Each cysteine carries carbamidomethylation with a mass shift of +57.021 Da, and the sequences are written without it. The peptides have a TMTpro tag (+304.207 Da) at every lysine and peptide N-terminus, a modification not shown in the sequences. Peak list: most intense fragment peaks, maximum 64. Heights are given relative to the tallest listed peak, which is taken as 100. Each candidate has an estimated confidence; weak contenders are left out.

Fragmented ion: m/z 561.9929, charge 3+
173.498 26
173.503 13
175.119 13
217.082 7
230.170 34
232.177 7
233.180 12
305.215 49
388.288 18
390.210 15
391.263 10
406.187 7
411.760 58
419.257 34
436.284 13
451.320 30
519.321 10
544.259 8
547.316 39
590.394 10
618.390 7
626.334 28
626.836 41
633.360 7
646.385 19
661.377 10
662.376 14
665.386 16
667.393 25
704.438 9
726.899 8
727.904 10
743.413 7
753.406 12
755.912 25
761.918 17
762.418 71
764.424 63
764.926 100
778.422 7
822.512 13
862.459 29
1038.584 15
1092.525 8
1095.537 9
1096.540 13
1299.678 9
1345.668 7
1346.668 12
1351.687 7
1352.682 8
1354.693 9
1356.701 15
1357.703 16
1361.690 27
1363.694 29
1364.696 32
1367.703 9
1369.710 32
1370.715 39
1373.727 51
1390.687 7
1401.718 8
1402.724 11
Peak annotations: [(451.32, "y1 +K"), (822.51, "y4 +TNR"), (411.76, "y4^2+"), (1038.58, "y6 +TD"), (633.36, "y8^2+ +QV"), (419.26, "b1 +N"), (547.32, "b2 +Q"), (646.39, "b3 +V"), (862.46, "b5 +TD"), (590.39, "y2-17"), (704.44, "y3-17"), (391.26, "a1"), (519.32, "a2"), (618.39, "a3"), (305.22, "tag ion")]
Possible identities: {"NQVTDTNRK": "firm, 99%"}
Modified residues: only the fixed ones; Elemental formula: C58[13C]14H124N18[15N]4O23; Monoisotopic mass: 1682.9561 Da; Mass error: +0.5 ppm; Share of listed intensity explained: 26%; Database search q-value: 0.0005; Protein match: Exocyst complex component (Exoc6b, A0ABK0M2U2); Protein positions: 93-101; Taxon: Rattus norvegicus; Observed mass: 1682.957 Da

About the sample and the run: Sample from Rattus norvegicus. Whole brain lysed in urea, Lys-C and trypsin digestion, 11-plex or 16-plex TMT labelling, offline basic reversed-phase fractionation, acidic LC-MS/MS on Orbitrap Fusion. Experimental condition: material: whole brain. The digestion used trypsin. Instrument = Orbitrap Fusion; fragmentation = HCD.